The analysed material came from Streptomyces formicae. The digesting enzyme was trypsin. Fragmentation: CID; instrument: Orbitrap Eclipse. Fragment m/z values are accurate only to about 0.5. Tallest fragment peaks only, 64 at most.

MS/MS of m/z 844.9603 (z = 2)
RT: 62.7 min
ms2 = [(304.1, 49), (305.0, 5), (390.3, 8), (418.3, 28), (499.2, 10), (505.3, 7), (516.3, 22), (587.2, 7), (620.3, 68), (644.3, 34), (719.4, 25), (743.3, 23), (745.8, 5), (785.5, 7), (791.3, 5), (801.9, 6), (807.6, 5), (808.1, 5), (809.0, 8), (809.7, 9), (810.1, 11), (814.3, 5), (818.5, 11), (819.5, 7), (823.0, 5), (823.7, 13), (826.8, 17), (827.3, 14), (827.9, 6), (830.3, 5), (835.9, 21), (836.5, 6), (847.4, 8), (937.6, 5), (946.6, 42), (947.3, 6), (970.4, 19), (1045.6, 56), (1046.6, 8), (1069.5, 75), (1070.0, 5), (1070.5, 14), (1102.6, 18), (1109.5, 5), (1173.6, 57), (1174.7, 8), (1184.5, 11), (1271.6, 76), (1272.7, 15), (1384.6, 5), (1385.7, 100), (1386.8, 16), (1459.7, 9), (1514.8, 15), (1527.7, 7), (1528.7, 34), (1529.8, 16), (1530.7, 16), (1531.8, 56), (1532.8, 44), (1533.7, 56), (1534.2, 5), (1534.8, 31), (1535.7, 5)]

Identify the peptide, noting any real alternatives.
{"[TMTpro]-ISDVQVVGAPDER": "near certain, 99%"}

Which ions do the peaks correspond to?
m/z 304.1: y2
m/z 516.3: y4
m/z 587.2: y5
m/z 644.3: y6
m/z 743.3: y7
m/z 970.4: y9
m/z 1069.5: y10
m/z 1184.5: y11
m/z 1271.6: y12
m/z 418.3: b1
m/z 505.3: b2
m/z 620.3: b3
m/z 719.4: b4
m/z 847.4: b5
m/z 946.6: b6
m/z 1045.6: b7
m/z 1102.6: b8
m/z 1173.6: b9
m/z 1385.7: b11
m/z 1514.8: b12
m/z 499.2: y4-NH3
m/z 830.3: b5-NH3
m/z 390.3: a1
m/z 835.9: p-H2O^2
m/z 1046.6: b7 isotope
m/z 1174.7: b9 isotope
m/z 1272.7: y12 isotope
m/z 1386.8: b11 isotope

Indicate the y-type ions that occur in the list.
y2, y4, y5, y6, y7, y9, y10, y11 and y12.

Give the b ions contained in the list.
b1, b2, b3, b4, b5, b6, b7, b8, b9, b11 and b12.

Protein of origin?
Acetoacetyl-CoA synthetase / Long-chain-fatty-acid--CoA ligase (KY5_6528, A0A291QJ60), residues 470 to 482.